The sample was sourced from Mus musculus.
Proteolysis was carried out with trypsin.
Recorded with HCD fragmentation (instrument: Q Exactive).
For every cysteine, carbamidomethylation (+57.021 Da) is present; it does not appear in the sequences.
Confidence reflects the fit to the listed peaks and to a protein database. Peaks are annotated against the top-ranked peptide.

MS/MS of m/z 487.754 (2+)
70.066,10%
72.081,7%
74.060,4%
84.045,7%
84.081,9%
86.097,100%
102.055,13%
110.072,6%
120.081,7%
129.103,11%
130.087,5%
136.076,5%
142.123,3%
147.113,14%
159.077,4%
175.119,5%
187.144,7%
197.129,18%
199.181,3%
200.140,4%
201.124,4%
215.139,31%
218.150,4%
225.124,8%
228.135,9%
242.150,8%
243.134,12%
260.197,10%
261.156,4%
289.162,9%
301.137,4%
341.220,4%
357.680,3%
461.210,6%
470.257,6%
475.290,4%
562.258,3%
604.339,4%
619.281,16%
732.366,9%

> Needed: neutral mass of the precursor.
973.493 Da, found by subtracting 1.00728 from the m/z and multiplying the difference by 2.

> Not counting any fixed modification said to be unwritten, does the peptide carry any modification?
None to report.

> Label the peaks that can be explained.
[(74.06, "imm. T"), (84.05, "imm. E-H2O"), (86.10, "imm. L/I"), (102.06, "a1"), (159.08, "internal GT"), (175.12, "y1"), (215.14, "a2"), (225.12, "b2-H2O"), (243.13, "b2"), (289.16, "y2"), (301.14, "y6-H2O++"), (357.68, "y7-H2O++"), (461.21, "y4"), (562.26, "y5"), (619.28, "y6"), (732.37, "y7")]

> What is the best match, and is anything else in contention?
ELLGTGDNR
How sure: almost certain, 99%

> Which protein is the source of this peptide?
Proenkephalin-A (Penk, P22005), residues 159 to 167.

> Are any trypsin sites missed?
Zero.